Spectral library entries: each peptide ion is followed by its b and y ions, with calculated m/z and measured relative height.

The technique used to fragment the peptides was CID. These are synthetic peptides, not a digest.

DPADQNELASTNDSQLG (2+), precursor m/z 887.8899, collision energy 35
284.124[8] b(3)
317.182[1] y(3)
399.151[4] b(4)
404.214[2] y(4)
519.241[3] y(5)
527.210[9] b(5)
633.284[16] y(6)
641.253[8] b(6)
734.332[19] y(7)
770.295[18] b(7)
821.364[75] y(8)
883.379[1] b(8)
892.401[2] y(9)
954.416[100] b(9)
1005.485[17] y(10)
1041.448[24] b(10)
1134.527[2] y(11)
1142.496[16] b(11)
1248.570[4] y(12)
1256.539[7] b(12)
1371.566[8] b(13)
1376.629[1] y(13)
1458.598[3] b(14)
1491.656[3] y(14)
1586.656[5] b(15)

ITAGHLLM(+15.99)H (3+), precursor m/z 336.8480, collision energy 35
152.060[1] y(2)^2+
156.077[4] y(1)
215.139[15] b(2)
240.632[1] b(5)^2+
265.144[1] y(4)^2+
286.176[1] b(3)
297.174[1] b(6)^2+
303.112[1] y(2)
343.198[1] b(4)
353.716[1] b(7)^2+
362.184[4] y(6)^2+
397.703[100] y(7)^2+
416.196[3] y(3)
427.234[2] b(8)^2+
448.226[62] y(8)^2+
480.257[1] b(5)
529.280[1] y(4)
593.341[1] b(6)
666.339[1] y(5)
723.361[1] y(6)

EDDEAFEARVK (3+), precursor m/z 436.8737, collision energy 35
147.113[1] y(1)
237.163[6] y(4)^2+
245.077[7] b(2)
246.181[2] y(2)
301.685[23] y(5)^2+
360.104[1] b(3)
375.219[56] y(6)^2+
402.282[1] y(3)
410.737[100] y(7)^2+
473.319[1] y(4)
475.259[14] y(8)^2+
489.146[1] b(4)
532.772[27] y(9)^2+
560.183[1] b(5)
581.754[2] b(10)^2+
590.286[3] y(10)^2+
602.362[1] y(5)
707.252[1] b(6)
749.430[1] y(6)
820.468[1] y(7)
836.294[1] b(7)
1063.433[1] b(9)

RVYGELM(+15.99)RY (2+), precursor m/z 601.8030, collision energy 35
182.081[4] y(1)
238.634[1] b(4)^2+
256.177[7] b(2)
338.182[10] y(2)
359.698[3] b(6)^2+
364.176[3] y(5)^2+
419.240[17] b(3)
433.215[4] b(7)^2+
474.218[1] y(7)^2+
476.262[20] b(4)
485.218[2] y(3)
511.266[100] b(8)^2+
523.752[1] y(8)^2+
598.302[1] y(4)
605.304[45] b(5)
718.388[42] b(6)
727.344[2] y(5)
784.366[6] y(6)
865.424[32] b(7)
947.429[14] y(7)
1021.525[1] b(8)
1046.498[16] y(8)

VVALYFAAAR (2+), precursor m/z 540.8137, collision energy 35
175.119[3] y(1)
199.144[23] b(2)
246.156[14] y(2)
268.153[1] y(5)^2+
270.181[23] b(3)
317.193[20] y(3)
349.685[1] y(6)^2+
383.265[30] b(4)
388.230[21] y(4)
406.227[1] y(7)^2+
441.745[6] y(8)^2+
491.279[1] y(9)^2+
535.299[44] y(5)
546.329[2] b(5)
693.397[15] b(6)
698.362[82] y(6)
764.434[18] b(7)
811.446[23] y(7)
835.471[16] b(8)
882.483[100] y(8)
906.508[7] b(9)
981.552[2] y(9)

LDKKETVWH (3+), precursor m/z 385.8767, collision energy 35
156.077[23] y(1)
179.110[1] b(3)^2+
221.116[1] y(3)^2+
229.118[33] b(2)
243.158[1] b(4)^2+
271.640[3] y(4)^2+
307.679[14] b(5)^2+
336.161[2] y(5)^2+
342.156[23] y(2)
357.213[2] b(3)
358.203[6] b(6)^2+
400.208[6] y(6)^2+
407.737[2] b(7)^2+
441.224[14] y(3)
464.256[100] y(7)^2+
485.308[5] b(4)
500.777[17] b(8)^2+
521.769[100] y(8)^2+
542.272[14] y(4)
614.351[2] b(5)
671.315[6] y(5)
715.398[1] b(6)
799.410[9] y(6)
814.467[1] b(7)

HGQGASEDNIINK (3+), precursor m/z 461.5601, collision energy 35
131.081[1] y(2)^2+
147.113[16] y(1)
162.077[1] b(3)^2+
190.587[2] b(4)^2+
195.088[2] b(2)
226.106[12] b(5)^2+
244.166[12] y(4)^2+
261.156[50] y(2)
269.622[10] b(6)^2+
301.187[5] y(5)^2+
323.146[4] b(3)
334.143[12] b(7)^2+
358.701[11] y(6)^2+
374.240[100] y(3)
380.168[17] b(4)
391.657[21] b(8)^2+
423.222[15] y(7)^2+
448.678[37] b(9)^2+
451.205[51] b(5)
487.324[16] y(4)
502.256[4] y(9)^2+
505.220[96] b(10)^2+
538.237[19] b(6)
561.762[59] b(11)^2+
601.367[25] y(5)
618.784[26] b(12)^2+
623.307[4] y(12)^2+
667.279[5] b(7)
716.394[27] y(6)
782.306[3] b(8)
845.436[6] y(7)
896.349[7] b(9)
932.468[9] y(8)
1009.433[9] b(10)

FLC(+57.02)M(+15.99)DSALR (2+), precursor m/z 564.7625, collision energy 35
175.119[4] y(1)
261.160[11] b(2)
281.153[1] y(5)^2+
288.203[6] y(2)
359.240[5] y(3)
421.190[11] b(3)
434.686[100] y(7)^2+
446.272[15] y(4)
491.228[17] y(8)^2+
561.299[1] y(5)
568.226[1] b(4)
683.253[5] b(5)
708.334[24] y(6)
770.285[2] b(6)
841.322[3] b(7)
868.365[55] y(7)
954.406[4] b(8)
981.449[2] y(8)

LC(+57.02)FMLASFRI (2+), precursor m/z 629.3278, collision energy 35
274.122[15] b(2)
288.203[4] y(2)
297.174[1] y(5)^2+
353.716[1] y(6)^2+
419.236[1] y(7)^2+
421.190[9] b(3)
435.271[11] y(3)
522.303[30] y(4)
552.231[11] b(4)
563.780[100] b(9)^2+
572.786[10] y(9)^2+
593.341[39] y(5)
665.315[15] b(5)
706.425[19] y(6)
736.352[17] b(6)
823.384[4] b(7)
837.465[15] y(7)
970.453[6] b(8)
984.534[46] y(8)
1126.554[2] b(9)
1144.564[1] y(9)